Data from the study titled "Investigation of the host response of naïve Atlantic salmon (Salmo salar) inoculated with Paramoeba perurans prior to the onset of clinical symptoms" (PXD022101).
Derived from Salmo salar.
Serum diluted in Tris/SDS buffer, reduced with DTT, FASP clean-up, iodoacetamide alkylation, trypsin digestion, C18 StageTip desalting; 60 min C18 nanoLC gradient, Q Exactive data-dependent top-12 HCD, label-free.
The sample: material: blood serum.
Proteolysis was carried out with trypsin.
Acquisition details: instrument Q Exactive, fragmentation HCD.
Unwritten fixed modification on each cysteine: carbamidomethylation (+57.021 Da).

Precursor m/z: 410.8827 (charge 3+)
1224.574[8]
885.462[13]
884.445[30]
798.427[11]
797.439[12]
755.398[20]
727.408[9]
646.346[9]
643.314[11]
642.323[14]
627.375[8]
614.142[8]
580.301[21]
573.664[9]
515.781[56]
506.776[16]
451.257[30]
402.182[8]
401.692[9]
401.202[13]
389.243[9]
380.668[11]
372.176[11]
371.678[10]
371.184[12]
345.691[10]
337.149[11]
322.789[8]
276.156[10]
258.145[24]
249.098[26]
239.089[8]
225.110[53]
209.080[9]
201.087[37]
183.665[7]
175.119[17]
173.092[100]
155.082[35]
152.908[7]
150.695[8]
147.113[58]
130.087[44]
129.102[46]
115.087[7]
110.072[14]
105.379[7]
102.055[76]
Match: AEEVREQLEK
Match confidence: 0.99
Modifications: none
Matched intensity: 54%
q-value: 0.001
Taxon: Salmo salar
Precursor neutral mass: 1229.626 Da
Fragment matches: y1 = 147.113, y2 = 276.156, y3 = 389.243, y5 = 646.346, y7^2+ = 451.257, y8^2+ = 515.781, y9^2+ = 580.301, b2 = 201.087, y1-18 = 129.102, y1-17 = 130.087, y2-18 = 258.145, y8-18^2+ = 506.776, a2 = 173.092, imm(E) = 102.055